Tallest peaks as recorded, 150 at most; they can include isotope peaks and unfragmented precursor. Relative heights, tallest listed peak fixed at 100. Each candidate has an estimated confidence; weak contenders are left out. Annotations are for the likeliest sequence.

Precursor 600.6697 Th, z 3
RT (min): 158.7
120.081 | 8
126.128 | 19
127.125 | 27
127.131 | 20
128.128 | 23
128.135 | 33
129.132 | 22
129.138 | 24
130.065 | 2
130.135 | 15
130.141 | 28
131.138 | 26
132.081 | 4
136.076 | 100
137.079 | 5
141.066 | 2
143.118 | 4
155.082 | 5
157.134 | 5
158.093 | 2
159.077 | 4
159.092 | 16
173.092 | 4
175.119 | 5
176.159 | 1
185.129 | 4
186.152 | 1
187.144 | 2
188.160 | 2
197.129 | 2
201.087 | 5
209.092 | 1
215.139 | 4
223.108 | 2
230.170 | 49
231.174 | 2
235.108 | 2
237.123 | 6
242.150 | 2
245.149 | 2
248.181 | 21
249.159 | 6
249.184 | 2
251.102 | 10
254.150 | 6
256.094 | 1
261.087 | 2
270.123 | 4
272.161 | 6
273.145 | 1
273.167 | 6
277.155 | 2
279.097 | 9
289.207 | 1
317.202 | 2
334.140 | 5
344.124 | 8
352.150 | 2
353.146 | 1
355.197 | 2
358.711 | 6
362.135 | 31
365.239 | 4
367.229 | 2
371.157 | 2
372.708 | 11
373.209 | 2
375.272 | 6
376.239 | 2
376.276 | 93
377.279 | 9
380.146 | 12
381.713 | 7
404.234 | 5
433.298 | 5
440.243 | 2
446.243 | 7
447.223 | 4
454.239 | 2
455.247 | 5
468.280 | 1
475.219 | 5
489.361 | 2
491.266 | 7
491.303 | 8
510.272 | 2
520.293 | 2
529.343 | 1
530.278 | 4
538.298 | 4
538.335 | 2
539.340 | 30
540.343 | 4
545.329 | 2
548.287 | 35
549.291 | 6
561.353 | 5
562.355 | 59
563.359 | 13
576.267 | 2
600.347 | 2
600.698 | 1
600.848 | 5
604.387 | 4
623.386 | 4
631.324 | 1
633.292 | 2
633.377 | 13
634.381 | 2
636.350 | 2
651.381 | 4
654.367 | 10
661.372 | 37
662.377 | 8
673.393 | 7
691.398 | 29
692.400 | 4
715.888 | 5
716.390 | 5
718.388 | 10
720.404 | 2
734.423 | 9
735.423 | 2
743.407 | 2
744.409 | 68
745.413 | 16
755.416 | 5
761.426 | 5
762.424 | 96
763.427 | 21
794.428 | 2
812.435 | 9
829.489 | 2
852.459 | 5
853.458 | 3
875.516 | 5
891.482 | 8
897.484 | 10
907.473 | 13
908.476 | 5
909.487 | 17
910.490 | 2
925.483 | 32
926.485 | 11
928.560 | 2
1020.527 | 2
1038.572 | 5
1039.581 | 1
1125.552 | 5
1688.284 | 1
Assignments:
mz,ion
126.128,reporter ion
127.125,reporter ion
127.131,reporter ion
128.128,reporter ion
128.135,reporter ion
129.132,reporter ion
129.138,reporter ion
130.135,reporter ion
130.141,reporter ion
131.138,reporter ion
136.076,imm Y
137.079,imm Y M+1
157.134,internal IA-CO
159.092,imm W
173.092,internal AE-CO
185.129,internal IA
187.144,internal LT-CO
197.129,internal LT-H2O
201.087,internal AE
215.139,internal LT
230.170,whole tag
231.174,whole tag M+1
249.159,internal YI-CO
254.150,internal GLT-H2O
272.161,internal GLT
273.167,y2-NH3 2+
277.155,internal YI
289.207,a1
317.202,b1
376.239,a2
376.276,y1
377.279,y1 M+1
404.234,b2
491.266,b3
520.293,a4
530.278,b4-H2O
545.329,y2-NH3
548.287,b4
549.291,b4 M+1
562.355,y2
563.359,y2 M+1
633.377,a5
634.381,a5 M+1
661.372,b5
662.377,b5 M+1
673.393,y3-H2O
691.398,y3
692.400,y3 M+1
734.423,a6
735.423,a6 M+1
744.409,b6-H2O
745.413,b6-H2O M+1
762.424,b6
763.427,b6 M+1
875.516,y5
897.484,a7
907.473,b7-H2O
908.476,b7-H2O M+1
925.483,b7
926.485,b7 M+1
1038.572,b8
1039.581,b8 M+1
ID: (tmt)-SSSGLTYIAEWK(tmt) (confidence 99%)
PTMs: a TMT 6/10/11-plex tag on the N-terminus and a TMT 6/10/11-plex tag on K12; Chemical formula: C77[13C]8H132N16[15N]2O24; Calculated mass: 1798.9871 Da; Bonds covered: 11 of 11; Protein's organism: Homo sapiens; Measured neutral mass: 1798.987 Da

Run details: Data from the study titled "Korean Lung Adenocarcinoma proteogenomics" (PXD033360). The sample derives from Homo sapiens. Experimental condition: material: lung tissue; clinical group: never-smoker lung adenocarcinoma without EGFR or ALK alteration; extract: tryptic peptides, high-pH reversed-phase fraction, global proteome; fraction: 7. Digestion: trypsin. Fragmentation was carried out by HCD, with Q Exactive as the instrument.